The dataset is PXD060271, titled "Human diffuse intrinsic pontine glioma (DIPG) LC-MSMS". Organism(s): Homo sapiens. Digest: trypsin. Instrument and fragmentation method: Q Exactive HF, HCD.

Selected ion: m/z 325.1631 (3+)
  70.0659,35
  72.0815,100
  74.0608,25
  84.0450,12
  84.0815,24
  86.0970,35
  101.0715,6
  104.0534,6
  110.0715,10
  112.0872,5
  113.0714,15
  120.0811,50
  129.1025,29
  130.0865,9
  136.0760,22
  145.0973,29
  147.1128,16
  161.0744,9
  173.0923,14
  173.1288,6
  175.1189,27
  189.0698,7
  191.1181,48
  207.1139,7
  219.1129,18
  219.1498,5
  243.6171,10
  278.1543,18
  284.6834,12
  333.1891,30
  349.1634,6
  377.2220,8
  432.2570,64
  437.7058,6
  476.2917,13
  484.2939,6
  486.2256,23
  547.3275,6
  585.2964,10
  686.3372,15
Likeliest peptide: VGMTVHC[+71.0371]R (strong, 90%)
Modified residues: propionamide on C7; Chemical formula: C39H68N14O11S2; Calculated monoisotopic mass: 972.4633 Da; Error: +4.2 ppm; Bond coverage: 6 of 7; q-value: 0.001; Species: Homo sapiens
Ion assignments:
immonium V 72.0815
a2+ 129.1025
y1+ 175.1189
immonium T 74.0608
y3+ 486.2256
y5+ 686.3372
y4+ 585.2964
immonium H 110.0715
y3++ 243.6171
immonium M 104.0534
y2+ 349.1634
y7++ 437.7058
immonium R-NH3 112.0872